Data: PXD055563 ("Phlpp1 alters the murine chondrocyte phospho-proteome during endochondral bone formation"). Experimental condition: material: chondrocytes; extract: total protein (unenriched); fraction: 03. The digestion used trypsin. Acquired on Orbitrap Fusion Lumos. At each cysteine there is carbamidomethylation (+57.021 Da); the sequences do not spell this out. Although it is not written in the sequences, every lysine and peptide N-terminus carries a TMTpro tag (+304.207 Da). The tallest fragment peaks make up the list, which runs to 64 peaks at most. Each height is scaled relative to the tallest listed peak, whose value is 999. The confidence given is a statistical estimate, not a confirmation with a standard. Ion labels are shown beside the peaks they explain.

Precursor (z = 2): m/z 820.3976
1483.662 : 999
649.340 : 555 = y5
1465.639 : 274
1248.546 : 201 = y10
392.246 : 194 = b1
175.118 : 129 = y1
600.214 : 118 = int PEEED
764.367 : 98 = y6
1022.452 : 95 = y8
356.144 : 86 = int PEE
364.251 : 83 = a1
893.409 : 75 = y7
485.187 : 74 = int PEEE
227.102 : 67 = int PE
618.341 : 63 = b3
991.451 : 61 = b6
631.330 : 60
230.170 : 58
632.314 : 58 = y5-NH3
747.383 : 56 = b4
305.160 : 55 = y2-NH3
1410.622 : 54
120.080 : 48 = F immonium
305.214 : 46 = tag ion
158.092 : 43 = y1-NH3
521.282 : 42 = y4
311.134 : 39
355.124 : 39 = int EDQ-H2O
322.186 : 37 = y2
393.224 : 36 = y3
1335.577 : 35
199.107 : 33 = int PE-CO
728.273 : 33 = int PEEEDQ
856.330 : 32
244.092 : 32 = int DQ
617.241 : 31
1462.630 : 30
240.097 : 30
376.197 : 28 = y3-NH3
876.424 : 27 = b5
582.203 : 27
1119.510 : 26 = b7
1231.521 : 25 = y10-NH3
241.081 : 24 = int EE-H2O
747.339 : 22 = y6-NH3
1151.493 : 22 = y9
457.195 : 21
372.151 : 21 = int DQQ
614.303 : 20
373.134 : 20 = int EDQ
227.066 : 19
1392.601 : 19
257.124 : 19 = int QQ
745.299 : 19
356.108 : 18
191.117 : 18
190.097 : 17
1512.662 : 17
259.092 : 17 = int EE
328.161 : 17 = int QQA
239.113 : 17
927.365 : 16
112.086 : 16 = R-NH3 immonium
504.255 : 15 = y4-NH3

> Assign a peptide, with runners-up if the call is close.
#1 SPEEEDQQAFR (confidence 99%)

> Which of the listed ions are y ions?
y1, y2, y3, y4, y5, y6, y7, y8, y9 and y10.

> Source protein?
Nestin (Nes, Q6P5H2), residues 731 to 741.

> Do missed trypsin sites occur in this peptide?
None were missed.